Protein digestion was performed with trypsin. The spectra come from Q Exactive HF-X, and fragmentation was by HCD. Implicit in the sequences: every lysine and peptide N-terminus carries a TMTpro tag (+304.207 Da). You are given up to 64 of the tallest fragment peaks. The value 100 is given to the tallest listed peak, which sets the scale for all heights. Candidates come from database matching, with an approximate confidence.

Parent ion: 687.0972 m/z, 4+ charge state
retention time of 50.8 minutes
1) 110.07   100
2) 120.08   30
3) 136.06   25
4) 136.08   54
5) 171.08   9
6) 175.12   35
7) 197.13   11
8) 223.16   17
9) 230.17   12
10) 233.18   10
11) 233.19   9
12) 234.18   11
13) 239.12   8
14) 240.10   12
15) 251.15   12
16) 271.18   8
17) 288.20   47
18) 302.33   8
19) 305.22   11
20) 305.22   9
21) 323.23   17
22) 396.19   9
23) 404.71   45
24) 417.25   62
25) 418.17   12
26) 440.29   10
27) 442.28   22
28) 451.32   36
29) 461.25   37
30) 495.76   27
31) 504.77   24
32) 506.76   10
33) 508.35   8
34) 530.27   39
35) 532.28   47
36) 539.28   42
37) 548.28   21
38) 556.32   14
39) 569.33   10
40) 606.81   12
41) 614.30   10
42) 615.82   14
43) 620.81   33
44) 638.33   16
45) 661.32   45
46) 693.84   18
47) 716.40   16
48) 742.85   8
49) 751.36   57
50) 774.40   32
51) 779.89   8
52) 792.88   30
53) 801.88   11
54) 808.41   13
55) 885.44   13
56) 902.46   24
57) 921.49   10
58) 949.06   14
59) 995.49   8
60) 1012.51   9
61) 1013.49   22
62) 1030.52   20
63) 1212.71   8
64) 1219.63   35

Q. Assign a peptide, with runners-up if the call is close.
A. {"HNHDLSSYQDTIQQLEN(deam)ELR": "high"}

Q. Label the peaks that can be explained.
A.
- 110.07: imm H
- 136.08: imm Y
- 175.12: y1
- 271.18: y2-NH3
- 288.20: y2
- 305.22: tag ion
- 396.19: b4-NH3 2+
- 404.71: b4 2+
- 417.25: y3
- 442.28: b1
- 461.25: b5 2+
- 495.76: b6-H2O 2+
- 504.77: b6 2+
- 506.76: y8-H2O 2+
- 532.28: y4
- 539.28: b7-H2O 2+
- 548.28: b7 2+
- 556.32: b2
- 620.81: b8-H2O 2+
- 661.32: y5
- 693.84: b9 2+
- 742.85: b10-NH3 2+
- 751.36: b10 2+
- 774.40: y6
- 792.88: b11-H2O 2+
- 801.88: b11 2+
- 808.41: b4
- 885.44: y7-NH3
- 902.46: y7
- 921.49: b5
- 1012.51: y8-H2O
- 1013.49: y8-NH3
- 1030.52: y8

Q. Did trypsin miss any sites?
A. It has none.